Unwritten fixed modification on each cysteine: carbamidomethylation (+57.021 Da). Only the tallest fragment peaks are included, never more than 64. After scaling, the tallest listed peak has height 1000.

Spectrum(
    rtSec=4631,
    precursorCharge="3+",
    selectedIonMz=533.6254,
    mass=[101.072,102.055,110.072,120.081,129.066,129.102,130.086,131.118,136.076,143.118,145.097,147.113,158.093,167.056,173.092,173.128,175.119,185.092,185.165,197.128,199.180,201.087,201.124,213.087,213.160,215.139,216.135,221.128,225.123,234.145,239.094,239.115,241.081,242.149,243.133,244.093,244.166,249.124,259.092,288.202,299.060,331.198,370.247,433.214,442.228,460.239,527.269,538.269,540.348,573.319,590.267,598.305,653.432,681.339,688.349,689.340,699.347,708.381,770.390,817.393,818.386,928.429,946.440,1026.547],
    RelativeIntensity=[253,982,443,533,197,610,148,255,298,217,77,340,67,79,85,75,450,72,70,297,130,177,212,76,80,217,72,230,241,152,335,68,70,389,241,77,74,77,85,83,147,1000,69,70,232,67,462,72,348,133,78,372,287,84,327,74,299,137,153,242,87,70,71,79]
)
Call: KLQLGIEEDLEPSK (confidence 0.99)
Mods: none
Elemental formula: C70H119N17O25
Error: -1.2 ppm
Bond coverage: 10 of 13
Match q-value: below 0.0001
From protein: Ubiquitin carboxyl-terminal hydrolase 48 (Usp48, Q3V0C5)
Residues: 381-394
Species: Mus musculus
Residues the ladder does not order: K1-Q3, L4-G5
What each peak is: 101.07 -> imm(Q) | 102.06 -> imm(E) | 129.10 -> y1-H2O | 130.09 -> y1-NH3 | 147.11 -> y1 | 216.14 -> y2-H2O | 234.15 -> y2 | 331.20 -> y3 | 370.25 -> b3 | 442.23 -> y4-H2O | 460.24 -> y4 | 540.35 -> b5 | 573.32 -> y5 | 653.43 -> b6 | 688.35 -> y6 | 817.39 -> y7 | 928.43 -> y8-H2O | 946.44 -> y8 | 1026.55 -> b9

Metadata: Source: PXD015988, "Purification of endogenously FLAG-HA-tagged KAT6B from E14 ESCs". The sample was prepared from Mus musculus. Conditions of this sample: strain: E14 embryonic stem cells; material: nuclear extract; genotype: endogenous N-terminal FLAG-HA-tagged Kat6b; treatment: FLAG affinity purification, bait KAT6B; extract: anti-FLAG pull-down eluate, in-gel trypsin digest. The digestion used trypsin. Mass spectrometer: Orbitrap Fusion Lumos. Fragmentation method: HCD.